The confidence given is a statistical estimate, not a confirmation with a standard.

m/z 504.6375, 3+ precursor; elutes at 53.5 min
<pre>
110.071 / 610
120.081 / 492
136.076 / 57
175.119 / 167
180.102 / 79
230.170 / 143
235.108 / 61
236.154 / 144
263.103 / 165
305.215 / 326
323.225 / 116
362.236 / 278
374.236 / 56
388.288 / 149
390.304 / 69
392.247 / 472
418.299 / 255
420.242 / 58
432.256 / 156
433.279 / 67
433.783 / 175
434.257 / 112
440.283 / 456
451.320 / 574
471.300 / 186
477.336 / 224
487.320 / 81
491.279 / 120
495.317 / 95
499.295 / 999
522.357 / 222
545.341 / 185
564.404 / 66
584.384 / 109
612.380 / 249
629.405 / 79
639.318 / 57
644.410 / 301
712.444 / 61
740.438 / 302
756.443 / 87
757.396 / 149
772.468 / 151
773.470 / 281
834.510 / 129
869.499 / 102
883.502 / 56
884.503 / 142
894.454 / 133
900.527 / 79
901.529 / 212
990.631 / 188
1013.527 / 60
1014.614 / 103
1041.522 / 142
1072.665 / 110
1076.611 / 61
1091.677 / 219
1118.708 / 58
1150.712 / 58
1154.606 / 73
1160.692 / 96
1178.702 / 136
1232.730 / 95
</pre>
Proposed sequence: [TMTpro]-GHLQQVLSGLR [almost certain, 99%]
PTMs: a TMTpro tag on the N-terminus
Chemical formula: C60[13C]7H115N19[15N]2O18
Monoisotopic mass: 1510.8905 Da
Mass error: +0.1 ppm
Matched intensity: 37%
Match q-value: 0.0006
Measured neutral mass: 1510.891 Da
Assignments:
ion	m/z
b2	499.30
imm(H)	110.07
cleaved tag	305.22
b4	740.44
y6	644.41
b1	362.24
b3	612.38
a2	471.30
y5	545.34
y1	175.12
y4	432.26
y7	772.47
a3	584.38
y8	900.53
a4	712.44
y8-NH3	883.50

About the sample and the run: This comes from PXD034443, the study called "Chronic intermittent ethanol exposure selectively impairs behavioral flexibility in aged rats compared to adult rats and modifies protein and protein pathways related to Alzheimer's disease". The specimen is from Rattus norvegicus. Experimental condition: material: hippocampus; time: young adult (8 weeks old at start); tmt mix: ethanol gavage and water gavage rats; fraction: 15. Digestion: trypsin. The mass spectrometer was Q Exactive HF.